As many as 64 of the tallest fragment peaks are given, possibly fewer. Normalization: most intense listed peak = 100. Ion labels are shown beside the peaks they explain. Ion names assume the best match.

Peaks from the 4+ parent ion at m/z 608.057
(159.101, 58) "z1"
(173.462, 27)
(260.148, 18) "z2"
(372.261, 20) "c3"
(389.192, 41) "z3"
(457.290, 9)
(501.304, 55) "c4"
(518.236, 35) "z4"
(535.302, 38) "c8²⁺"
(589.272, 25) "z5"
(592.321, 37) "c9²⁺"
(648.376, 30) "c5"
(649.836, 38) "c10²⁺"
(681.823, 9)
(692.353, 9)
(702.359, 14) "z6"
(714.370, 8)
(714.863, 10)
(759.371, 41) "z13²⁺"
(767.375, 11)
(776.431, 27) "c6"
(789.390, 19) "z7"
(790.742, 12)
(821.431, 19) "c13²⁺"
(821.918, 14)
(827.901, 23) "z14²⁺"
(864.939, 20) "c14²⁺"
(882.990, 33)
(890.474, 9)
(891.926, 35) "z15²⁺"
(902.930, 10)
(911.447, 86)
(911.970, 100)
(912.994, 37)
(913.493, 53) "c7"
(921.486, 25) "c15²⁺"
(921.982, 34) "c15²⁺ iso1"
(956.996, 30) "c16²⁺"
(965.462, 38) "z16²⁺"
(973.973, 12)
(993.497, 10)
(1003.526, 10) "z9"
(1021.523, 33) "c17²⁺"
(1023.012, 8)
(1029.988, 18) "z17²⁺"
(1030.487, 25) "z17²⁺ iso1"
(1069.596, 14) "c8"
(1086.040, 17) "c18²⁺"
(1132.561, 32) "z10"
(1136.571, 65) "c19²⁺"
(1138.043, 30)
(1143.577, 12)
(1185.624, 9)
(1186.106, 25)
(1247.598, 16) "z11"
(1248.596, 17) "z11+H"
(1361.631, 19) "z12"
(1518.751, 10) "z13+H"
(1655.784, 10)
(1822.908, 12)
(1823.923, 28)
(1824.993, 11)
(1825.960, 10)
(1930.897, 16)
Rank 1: QLIEFQHRNDELTSLAEETR (very high)
PTMs: none; Formula: C103H165N31O37; Calculated monoisotopic mass: 2428.1983 Da; Protein: Protein Hook homolog 1 (Hook1, Q8BIL5); Protein's organism: Mus musculus; Observed mass: 2428.199 Da

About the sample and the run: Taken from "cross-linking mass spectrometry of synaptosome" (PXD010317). Taxonomy: Mus musculus. Conditions of this sample: run type: fraction series; strain: C57BL/6; material: cerebellum; extract: synaptosome fraction; treatment: DSSO cross-linking; fraction: SCX fraction 19. Digestion protease: trypsin. These are ETD spectra acquired on LTQ Orbitrap Elite.